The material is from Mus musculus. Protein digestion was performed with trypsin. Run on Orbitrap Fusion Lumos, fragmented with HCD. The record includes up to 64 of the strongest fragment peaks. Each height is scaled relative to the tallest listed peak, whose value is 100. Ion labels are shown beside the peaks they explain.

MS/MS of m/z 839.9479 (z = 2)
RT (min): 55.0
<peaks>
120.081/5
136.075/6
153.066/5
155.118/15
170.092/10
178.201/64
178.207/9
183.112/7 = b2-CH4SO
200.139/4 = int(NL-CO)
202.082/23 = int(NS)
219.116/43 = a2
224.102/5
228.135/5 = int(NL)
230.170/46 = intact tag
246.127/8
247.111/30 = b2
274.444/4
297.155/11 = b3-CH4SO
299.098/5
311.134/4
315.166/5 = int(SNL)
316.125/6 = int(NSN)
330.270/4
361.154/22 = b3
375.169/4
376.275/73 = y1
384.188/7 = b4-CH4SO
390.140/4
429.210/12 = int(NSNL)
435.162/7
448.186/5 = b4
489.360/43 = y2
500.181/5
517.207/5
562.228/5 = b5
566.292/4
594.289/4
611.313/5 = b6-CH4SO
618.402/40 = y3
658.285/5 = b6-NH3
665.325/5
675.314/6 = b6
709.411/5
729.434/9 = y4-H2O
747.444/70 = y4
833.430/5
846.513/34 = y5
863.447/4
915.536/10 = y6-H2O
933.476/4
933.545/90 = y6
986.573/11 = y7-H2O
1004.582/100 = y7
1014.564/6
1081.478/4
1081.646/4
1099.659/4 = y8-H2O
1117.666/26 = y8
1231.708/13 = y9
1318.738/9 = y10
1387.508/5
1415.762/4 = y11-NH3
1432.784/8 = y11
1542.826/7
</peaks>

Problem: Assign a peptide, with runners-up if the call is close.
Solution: M(ox)VNSNLASVEELK(tmt)
Confidence: 99%

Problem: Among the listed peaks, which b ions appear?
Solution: b2, b3, b4, b5 and b6.

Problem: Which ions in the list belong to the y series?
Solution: y1, y2, y3, y4, y5, y6, y7, y8, y9, y10 and y11.

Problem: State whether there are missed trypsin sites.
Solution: None present.